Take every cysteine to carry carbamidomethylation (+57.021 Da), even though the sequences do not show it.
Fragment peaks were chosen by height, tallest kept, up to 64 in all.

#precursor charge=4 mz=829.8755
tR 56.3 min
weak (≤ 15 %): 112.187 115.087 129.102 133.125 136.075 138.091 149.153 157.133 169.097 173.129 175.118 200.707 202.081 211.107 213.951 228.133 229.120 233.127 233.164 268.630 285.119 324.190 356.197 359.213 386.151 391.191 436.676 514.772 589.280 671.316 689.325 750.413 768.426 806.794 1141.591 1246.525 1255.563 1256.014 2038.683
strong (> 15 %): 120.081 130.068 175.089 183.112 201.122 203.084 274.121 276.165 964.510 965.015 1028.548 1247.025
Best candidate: [+42.0106]-LLCKQPSETCECACKGPNLPQNRPCTR
Certainty: about even
Next best: nothing close
Measured neutral mass: 3315.473 Da
Peak annotations: y1 175.12, y2 276.17, y9 1141.59

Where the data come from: The sample analysed here came from Homo sapiens. The peptide ions were fragmented by HCD.